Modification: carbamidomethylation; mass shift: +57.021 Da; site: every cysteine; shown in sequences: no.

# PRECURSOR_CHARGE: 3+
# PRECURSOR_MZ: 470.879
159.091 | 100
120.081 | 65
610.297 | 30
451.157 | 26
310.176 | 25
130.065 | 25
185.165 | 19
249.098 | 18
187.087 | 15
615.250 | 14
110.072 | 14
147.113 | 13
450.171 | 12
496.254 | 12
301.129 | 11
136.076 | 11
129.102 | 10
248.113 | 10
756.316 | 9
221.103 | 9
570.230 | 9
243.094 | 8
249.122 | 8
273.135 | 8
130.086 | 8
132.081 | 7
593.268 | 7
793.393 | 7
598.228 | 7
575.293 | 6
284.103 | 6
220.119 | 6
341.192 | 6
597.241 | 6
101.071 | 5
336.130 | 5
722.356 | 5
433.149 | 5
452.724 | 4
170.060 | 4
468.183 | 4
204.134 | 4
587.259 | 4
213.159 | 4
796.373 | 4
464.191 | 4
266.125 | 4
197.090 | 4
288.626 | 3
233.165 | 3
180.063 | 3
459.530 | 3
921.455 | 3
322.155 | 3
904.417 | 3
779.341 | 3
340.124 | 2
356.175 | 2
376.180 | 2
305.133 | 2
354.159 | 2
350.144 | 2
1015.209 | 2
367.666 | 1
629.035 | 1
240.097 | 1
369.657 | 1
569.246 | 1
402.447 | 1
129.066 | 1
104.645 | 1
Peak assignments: [(147.113, "y1"), (310.176, "y2"), (496.254, "y3"), (610.297, "y4"), (796.373, "y5"), (266.125, "b2"), (468.183, "b4"), (615.250, "b5"), (129.102, "y1-H2O"), (130.086, "y1-NH3"), (593.268, "y4-NH3"), (248.113, "b2-H2O"), (249.098, "b2-NH3"), (336.130, "b3-NH3"), (450.171, "b4-H2O"), (451.157, "b4-NH3"), (597.241, "b5-H2O"), (598.228, "b5-NH3"), (101.071, "a1"), (587.259, "a5"), (273.135, "WN-CO internal"), (301.129, "WN internal"), (340.124, "HSD internal"), (464.191, "NWY internal"), (110.072, "imm H"), (120.081, "imm F"), (136.076, "imm Y"), (159.091, "imm W")]
Sequence: QHSDFWNWYK
Estimated probability: 99%
Next best: none
Calculated mass: 1409.6153 Da
Matched intensity: 67%
Protein match: Actinodin1 (and1, E7F5V5)
Measured neutral mass: 1409.615 Da
Residues whose order the peaks leave open: Q1-H2, S3-D4

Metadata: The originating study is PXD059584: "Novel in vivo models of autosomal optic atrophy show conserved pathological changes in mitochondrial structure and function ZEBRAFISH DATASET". The material is from Danio rerio. Sample conditions: material: larval heads. The peptides come from proteins digested with trypsin. What were the spectra measured on? Q Exactive. The software merged each recognised isotope cluster into one peak at charge 1.